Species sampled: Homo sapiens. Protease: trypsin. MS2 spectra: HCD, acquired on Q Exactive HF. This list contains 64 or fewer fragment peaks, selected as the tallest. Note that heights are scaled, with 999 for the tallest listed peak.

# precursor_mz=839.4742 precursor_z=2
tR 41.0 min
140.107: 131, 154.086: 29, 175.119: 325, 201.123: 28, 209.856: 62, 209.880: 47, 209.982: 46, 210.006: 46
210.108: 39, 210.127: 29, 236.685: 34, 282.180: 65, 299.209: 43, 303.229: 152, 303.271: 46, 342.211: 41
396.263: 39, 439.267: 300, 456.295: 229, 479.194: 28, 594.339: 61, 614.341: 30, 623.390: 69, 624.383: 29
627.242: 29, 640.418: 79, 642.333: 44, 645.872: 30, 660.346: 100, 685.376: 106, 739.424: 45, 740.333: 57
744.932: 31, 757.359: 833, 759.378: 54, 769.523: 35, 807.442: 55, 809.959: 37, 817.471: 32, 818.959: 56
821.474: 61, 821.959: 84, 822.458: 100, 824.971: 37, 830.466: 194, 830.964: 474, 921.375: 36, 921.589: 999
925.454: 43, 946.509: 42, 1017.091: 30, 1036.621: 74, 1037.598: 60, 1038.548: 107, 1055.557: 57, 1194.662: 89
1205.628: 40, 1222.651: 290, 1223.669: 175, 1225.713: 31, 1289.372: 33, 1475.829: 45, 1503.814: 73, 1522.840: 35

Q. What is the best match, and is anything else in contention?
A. LSGNNRDPALK(prop)PK(prop)R [probable, 90%]

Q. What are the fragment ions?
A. {"y1": 175.119, "b2": 201.123, "int K(prop)P": 282.180, "y2-NH3": 342.211, "y3-NH3": 439.267, "y3": 456.295, "a6": 614.341, "y4-NH3": 623.390, "y4": 640.418, "b6": 642.333, "b12++": 660.346, "y12++": 739.424, "b7-NH3": 740.333, "b7": 757.359, "parent-H2O++": 830.466, "parent-NH3++": 830.964, "y7": 921.589, "b9": 925.454, "y8": 1036.621, "b10": 1038.548, "a11": 1194.662, "b11-NH3": 1205.628, "b11": 1222.651, "a13": 1475.829, "b13": 1503.814}

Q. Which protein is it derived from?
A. RNA demethylase ALKBH5 (ALKBH5, Q6P6C2), residues 311 to 324.

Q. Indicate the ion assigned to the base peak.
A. Peak at m/z 921.589, assigned y7: the last 7 residues (PALKPKR), charge 1+.

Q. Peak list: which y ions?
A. y1, y3, y4, y7, y8 and y12.

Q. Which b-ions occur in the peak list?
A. b2, b6, b7, b9, b10, b11, b12 and b13.